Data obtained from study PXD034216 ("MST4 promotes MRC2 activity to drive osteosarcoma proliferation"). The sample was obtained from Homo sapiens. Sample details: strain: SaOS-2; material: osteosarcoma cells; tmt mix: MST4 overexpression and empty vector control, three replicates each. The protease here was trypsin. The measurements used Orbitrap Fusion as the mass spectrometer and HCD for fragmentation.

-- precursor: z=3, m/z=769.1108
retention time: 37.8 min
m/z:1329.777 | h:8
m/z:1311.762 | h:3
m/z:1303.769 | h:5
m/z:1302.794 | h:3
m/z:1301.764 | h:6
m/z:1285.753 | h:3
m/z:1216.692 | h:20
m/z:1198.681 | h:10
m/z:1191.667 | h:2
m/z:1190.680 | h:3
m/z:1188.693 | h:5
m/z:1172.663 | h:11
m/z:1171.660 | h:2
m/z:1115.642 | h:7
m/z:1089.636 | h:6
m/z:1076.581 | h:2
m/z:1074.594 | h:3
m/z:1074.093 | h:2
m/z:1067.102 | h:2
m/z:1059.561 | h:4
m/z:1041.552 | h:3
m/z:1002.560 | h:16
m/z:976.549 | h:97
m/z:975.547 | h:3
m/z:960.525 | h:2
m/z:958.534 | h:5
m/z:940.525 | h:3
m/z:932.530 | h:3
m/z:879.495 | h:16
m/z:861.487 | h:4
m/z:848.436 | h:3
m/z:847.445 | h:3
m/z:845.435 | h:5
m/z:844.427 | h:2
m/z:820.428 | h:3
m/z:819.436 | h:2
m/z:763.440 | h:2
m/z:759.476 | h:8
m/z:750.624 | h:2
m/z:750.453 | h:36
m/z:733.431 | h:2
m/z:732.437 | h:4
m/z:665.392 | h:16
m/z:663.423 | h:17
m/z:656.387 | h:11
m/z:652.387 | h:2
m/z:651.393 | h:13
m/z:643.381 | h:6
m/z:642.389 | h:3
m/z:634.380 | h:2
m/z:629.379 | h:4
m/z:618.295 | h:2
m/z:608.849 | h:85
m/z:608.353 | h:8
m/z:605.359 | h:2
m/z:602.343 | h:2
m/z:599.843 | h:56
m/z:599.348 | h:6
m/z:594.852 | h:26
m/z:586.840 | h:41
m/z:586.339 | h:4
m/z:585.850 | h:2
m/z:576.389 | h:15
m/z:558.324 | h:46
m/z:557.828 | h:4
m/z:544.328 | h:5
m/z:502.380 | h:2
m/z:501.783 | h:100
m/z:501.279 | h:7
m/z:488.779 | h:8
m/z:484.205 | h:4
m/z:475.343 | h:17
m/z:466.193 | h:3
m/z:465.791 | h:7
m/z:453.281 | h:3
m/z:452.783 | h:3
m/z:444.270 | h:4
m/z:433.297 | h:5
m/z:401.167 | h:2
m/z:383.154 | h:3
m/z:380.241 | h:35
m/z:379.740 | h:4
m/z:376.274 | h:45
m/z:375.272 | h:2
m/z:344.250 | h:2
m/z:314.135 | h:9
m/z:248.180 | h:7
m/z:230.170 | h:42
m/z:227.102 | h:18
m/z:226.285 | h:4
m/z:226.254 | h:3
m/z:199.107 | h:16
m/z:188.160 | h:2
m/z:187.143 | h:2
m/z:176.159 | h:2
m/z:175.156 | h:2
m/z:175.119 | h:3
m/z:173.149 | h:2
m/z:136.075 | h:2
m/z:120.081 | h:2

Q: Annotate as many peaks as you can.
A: 376.274 [y1]; 475.343 [y2]; 576.389 [y3]; 663.423 [y4]; 750.453 [y5]; 879.495 [y6]; 976.549 [y7]; 488.779 [y7(2+)]; 1089.636 [y8]; 1190.680 [y9]; 1303.769 [y10]; 652.387 [y10(2+)]; 759.476 [b3]; 380.241 [b3(2+)]; 444.270 [b4(2+)]; 1002.560 [b5]; 501.783 [b5(2+)]; 1115.642 [b6]; 558.324 [b6(2+)]; 1216.692 [b7]; 608.849 [b7(2+)]; 1329.777 [b8]; 665.392 [b8(2+)]; 732.437 [y5-18]; 733.431 [y5-17]; 861.487 [y6-18]; 958.534 [y7-18]; 1172.663 [y9-18]; 586.840 [y9-18(2+)]; 1285.753 [y10-18]; 643.381 [y10-18(2+)]; 1198.681 [b7-18]; 599.843 [b7-18(2+)]; 1311.762 [b8-18]; 656.387 [b8-18(2+)]; 1188.693 [a7]; 763.440 [parent-17(3+)]; 199.107 [int PE-28]; 227.102 [int PE]; 314.135 [int PES]; 401.167 [int PESS]; 230.170 [intact tag]

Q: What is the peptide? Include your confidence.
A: (tmt)-GK(tmt)DQDLTIPESSTVK(tmt)
Confidence: confident

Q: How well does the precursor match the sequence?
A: Theoretical m/z 769.1121; mass error -1.7 ppm.